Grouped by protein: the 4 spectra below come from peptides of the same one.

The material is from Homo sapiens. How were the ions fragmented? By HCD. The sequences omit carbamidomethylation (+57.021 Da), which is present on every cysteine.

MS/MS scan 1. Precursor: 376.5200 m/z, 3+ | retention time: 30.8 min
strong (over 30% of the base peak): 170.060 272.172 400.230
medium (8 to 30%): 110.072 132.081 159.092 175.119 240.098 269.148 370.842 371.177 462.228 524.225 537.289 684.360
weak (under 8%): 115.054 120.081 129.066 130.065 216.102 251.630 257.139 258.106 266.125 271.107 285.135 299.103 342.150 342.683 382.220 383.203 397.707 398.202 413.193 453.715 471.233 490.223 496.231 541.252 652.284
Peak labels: {"y1": 175.119, "y2": 272.172, "y3": 400.230, "y4": 537.289, "y4^2": 269.148, "y5": 684.360, "y5^2": 342.683, "y7^2": 471.233, "y3-H2O": 382.220, "y3-NH3": 383.203, "y6-NH3^2": 398.202, "y7-H2O^2": 462.228, "parent-NH3^3": 370.842, "internal FH-CO": 257.139, "internal HQ": 266.125, "internal FH": 285.135, "internal QFH": 413.193, "internal QFHQ": 541.252, "immonium H": 110.072, "immonium F": 120.081, "immonium W": 159.092, "parent-NH3^3 iso1": 371.177}
Call: WEQFHQPR (confidence 90%)

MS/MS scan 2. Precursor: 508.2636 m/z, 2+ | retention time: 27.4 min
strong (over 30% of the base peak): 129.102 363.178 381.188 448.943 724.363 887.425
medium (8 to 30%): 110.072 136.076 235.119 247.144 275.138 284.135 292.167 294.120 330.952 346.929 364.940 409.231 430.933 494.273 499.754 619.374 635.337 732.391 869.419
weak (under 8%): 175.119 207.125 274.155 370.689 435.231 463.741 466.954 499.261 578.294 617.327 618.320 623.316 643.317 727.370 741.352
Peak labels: {"y3": 284.135, "y4": 381.188, "y5": 494.273, "y6": 623.316, "y7": 724.363, "y8": 887.425, "b2": 292.167, "b5": 635.337, "b6": 732.391, "b7^2": 435.231, "b8^2": 463.741, "y4-H2O": 363.178, "y8-H2O": 869.419, "b2-H2O": 274.155, "b2-NH3": 275.138, "b5-H2O": 617.327, "b5-NH3": 618.320, "parent-H2O^2": 499.261, "parent-NH3^2": 499.754, "internal PH-CO": 207.125, "internal PH": 235.119, "immonium H": 110.072, "immonium Y": 136.076}
Call: KYTELPHGA (confidence 99%)

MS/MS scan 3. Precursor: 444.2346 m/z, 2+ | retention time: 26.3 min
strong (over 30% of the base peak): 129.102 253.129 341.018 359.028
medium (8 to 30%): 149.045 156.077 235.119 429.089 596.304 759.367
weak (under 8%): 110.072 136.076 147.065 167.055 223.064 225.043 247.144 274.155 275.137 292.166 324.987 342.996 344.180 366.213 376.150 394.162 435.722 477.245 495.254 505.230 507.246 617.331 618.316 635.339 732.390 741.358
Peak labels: {"y1": 156.077, "y2": 253.129, "y3": 366.213, "y4": 495.254, "y5": 596.304, "y6": 759.367, "b2": 292.166, "b5": 635.339, "b6": 732.390, "y2-H2O": 235.119, "y4-H2O": 477.245, "y6-H2O": 741.358, "b2-H2O": 274.155, "b2-NH3": 275.137, "b4-NH3": 505.230, "b5-H2O": 617.331, "b5-NH3": 618.316, "parent-NH3^2": 435.722, "internal TEL": 344.180, "internal YTE-H2O": 376.150, "internal YTE": 394.162, "internal YTEL": 507.246, "immonium H": 110.072, "immonium Y": 136.076}
Call: KYTELPH (confidence 99%)

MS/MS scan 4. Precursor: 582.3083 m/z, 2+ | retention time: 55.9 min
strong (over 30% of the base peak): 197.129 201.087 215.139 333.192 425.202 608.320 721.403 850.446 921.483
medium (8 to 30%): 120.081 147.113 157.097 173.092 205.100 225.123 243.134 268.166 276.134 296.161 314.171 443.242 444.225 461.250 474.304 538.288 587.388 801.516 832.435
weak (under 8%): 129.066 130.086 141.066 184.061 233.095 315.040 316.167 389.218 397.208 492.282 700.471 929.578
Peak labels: {"y1": 147.113, "y2": 333.192, "y3": 461.250, "y4": 608.320, "y5": 721.403, "y6": 850.446, "y7": 921.483, "b2": 243.134, "b3": 314.171, "y1-NH3": 130.086, "y2-NH3": 316.167, "y3-H2O": 443.242, "y3-NH3": 444.225, "y6-H2O": 832.435, "b2-H2O": 225.123, "b3-H2O": 296.161, "b4-H2O": 425.202, "b5-H2O": 538.288, "a2": 215.139, "internal AE-CO": 173.092, "internal AE": 201.087, "internal FQ": 276.134, "internal LFQ": 389.218, "immonium F": 120.081}
Call: ELAELFQWK (confidence 99%)

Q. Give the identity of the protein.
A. dCTP pyrophosphatase 1 (DCTPP1, Q9H773).

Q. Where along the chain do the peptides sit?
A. WEQFHQPR (47-54), ELAELFQWK (66-74), KYTELPH (140-146), KYTELPHGA (140-148).

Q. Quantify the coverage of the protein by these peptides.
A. They cover 15% of the protein, 26 of its 170 residues.